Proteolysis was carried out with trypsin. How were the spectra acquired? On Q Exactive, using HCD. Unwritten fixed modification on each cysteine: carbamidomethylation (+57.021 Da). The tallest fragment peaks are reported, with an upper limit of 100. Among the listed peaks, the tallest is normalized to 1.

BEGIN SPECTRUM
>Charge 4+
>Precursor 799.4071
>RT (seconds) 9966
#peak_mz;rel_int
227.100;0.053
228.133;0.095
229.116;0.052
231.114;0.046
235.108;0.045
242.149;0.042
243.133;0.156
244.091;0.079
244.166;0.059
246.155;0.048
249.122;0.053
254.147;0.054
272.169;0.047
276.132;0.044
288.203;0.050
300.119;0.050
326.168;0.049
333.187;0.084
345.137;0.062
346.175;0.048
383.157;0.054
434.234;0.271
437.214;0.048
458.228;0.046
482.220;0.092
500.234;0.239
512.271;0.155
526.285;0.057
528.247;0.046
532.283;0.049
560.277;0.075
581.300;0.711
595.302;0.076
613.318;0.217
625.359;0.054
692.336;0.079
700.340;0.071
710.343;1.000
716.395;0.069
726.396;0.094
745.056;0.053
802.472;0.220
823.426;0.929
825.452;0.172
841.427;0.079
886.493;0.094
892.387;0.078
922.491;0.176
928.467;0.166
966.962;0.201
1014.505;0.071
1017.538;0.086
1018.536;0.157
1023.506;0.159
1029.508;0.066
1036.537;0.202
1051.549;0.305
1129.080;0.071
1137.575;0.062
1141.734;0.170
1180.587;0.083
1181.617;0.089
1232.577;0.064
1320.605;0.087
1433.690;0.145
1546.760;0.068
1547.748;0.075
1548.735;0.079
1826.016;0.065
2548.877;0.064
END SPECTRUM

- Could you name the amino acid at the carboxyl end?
  R = arginine.

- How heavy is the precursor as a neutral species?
  Multiplying (m/z − 1.00728) by 4 gives a neutral mass of 3193.599 Da.

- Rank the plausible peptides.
  TPDSVIIDSLGQEERYELLNVLEFTSAR
How sure: secure
Not ruled out: -

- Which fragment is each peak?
  int. LN = 228.13, int. ID = 229.12, int. FT-H2O = 231.11, int. EL = 243.13, y2 = 246.16, int. FT = 249.12, int. PDS = 300.12, y3 = 333.19, b4-H2O = 383.16, y4 = 434.23, b5-H2O = 482.22, b5 = 500.23, int. PDSVI = 512.27, y5 = 581.30, b6-H2O = 595.30, b6 = 613.32, y6-H2O = 692.34, y6 = 710.34, b7 = 726.40, y7 = 823.43, b8 = 841.43, y8 = 922.49, b9 = 928.47, b17++ = 966.96, b18-H2O++ = 1014.51, y9-H2O = 1018.54, b18++ = 1023.51, y9 = 1036.54

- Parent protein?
  Phospholipid-transporting ATPase IA (Atp8a1, P70704), residues 526 to 553.